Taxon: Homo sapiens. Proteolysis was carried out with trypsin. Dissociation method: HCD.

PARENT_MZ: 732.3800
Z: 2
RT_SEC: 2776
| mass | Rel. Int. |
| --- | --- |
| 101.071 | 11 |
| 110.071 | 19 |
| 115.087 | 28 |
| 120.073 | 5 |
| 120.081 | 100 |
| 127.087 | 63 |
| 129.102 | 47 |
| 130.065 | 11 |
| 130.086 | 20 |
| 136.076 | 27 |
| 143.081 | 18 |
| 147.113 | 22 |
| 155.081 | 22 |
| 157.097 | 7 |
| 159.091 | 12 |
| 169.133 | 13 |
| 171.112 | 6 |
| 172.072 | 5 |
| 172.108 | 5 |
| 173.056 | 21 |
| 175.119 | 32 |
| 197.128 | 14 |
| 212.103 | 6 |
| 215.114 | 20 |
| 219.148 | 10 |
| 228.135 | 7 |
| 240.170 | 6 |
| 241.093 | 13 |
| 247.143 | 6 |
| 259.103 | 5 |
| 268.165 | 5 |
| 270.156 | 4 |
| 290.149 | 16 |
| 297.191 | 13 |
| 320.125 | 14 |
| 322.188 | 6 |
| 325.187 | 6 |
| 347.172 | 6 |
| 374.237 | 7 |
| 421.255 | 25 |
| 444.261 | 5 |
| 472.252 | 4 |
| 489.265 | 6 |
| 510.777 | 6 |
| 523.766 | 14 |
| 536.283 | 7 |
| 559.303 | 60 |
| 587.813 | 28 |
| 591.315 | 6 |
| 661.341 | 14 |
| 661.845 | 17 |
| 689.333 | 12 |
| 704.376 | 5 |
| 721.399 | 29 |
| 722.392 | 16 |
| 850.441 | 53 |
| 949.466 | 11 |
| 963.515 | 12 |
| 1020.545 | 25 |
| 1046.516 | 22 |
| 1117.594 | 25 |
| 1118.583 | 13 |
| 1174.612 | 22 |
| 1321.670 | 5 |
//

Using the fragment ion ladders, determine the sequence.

Precursor: m/z 732.3800; charge: 2+; neutral mass: 1462.745 Da.

Reading the y ions from the C-terminus, with water plus a proton (19.018) as the start:
y1 175.119: +156.101 = R
y2 322.188: +147.069 = F
y3 421.255: +99.067 = V
y4 536.283: +115.028 = D
y6 721.399: +185.116 = perhaps G + K (order unknown)
y7 850.441: +129.042 = E
y8 963.515: +113.074 = L/I
y9 1020.545: +57.030 = G
y10 1117.594: +97.049 = P
y11 1174.612: +57.018 = G
What remains between the final y ion and the whole peptide (MH+)? 289.14 = a gap, left open

b ladder as read from the N-terminus, with a proton (1.007) as the base:
b 143.081: +142.074 = tentatively A + A
b 290.149: +147.068 = F
b 347.172: +57.023 = G

Together the steps give [gap 142.074]FGPGLE[gap 185.116]DVFR, with each open stretch written as its mass. Leu and Ile weigh the same, so both are written L.

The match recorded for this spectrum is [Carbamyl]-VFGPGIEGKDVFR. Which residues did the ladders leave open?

142.074 Da is [Carbamyl]-V, whose residues add up to 142.074.
185.116 Da is GK, whose residues add up to 185.116.
Whole peptide: calculated 1462.757 Da, measured 1462.745.

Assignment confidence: 90%
Assigned peaks: y1 (175.119), y2 (322.188), y3 (421.255), y4 (536.283), y6 (721.399), y7 (850.441), y8 (963.515), y9 (1020.545), y9 2+ (510.777), y10 (1117.594), y10 2+ (559.303), y11 (1174.612), y11 2+ (587.813), y12 2+ (661.341), b1 (143.081), b2 (290.149), b3 (347.172), y6-NH3 (704.376), a1 (115.087), int. GP-CO (127.087), int. GP (155.081), int. GI (171.112), int. GPG (212.103), int. VF-CO (219.148), int. VF (247.143), int. PGI (268.165), int. GPGI (325.187), immonium F (120.081), y12 2+ iso1 (661.845)